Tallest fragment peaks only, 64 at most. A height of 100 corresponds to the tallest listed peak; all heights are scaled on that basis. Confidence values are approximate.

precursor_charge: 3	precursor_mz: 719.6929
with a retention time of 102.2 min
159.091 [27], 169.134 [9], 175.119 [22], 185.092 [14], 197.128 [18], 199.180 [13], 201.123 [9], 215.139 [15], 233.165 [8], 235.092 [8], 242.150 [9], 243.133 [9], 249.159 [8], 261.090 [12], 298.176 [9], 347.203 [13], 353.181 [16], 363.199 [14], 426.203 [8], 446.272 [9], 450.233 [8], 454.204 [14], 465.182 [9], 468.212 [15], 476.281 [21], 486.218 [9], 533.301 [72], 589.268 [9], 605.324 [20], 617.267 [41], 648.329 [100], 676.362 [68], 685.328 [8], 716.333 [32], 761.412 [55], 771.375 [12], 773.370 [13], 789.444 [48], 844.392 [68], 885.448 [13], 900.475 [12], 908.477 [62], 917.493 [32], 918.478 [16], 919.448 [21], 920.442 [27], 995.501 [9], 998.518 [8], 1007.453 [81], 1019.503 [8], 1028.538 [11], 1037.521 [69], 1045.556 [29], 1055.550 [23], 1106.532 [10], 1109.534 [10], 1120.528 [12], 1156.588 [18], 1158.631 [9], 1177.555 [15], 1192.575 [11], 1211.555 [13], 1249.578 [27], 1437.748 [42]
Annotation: 175.119 y1, 201.123 internal VT, 215.139 internal LE-CO, 243.133 internal LE, 347.203 y3, 446.272 y4, 454.204 b4, 533.301 y5, 589.268 a5, 617.267 b5, 648.329 y6, 716.333 b6, 761.412 y7, 844.392 b7, 908.477 y8, 1007.453 b8, 1019.503 y9-H2O, 1037.521 y9, 1120.528 b9, 1249.578 b10
Sequence: STQHYVQYLEFLDSVTAR
Estimated confidence: 99%
Theoretical neutral mass: 2156.0538 Da | Precursor mass error: +1.4 ppm | Backbone bonds with an ion: 13 of 17 | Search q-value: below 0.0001 | From protein: Dynein heavy chain tail domain-containing protein (g.6703, A0A1B6G7E0) | Position in protein: 130-147 | Neutral mass: 2156.057 Da

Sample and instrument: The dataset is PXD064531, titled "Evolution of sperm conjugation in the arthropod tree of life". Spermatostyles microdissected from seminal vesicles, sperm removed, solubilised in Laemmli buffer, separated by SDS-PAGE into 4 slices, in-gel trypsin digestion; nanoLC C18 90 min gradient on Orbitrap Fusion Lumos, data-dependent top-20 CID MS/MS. Recorded for this sample: organism: Cuerna striata; material: spermatostyles (pooled from several males); extract: SDS-PAGE gel slice, in-gel tryptic digest; fraction: gel slice 2. Cleaved with trypsin. MS used: Orbitrap Fusion Lumos.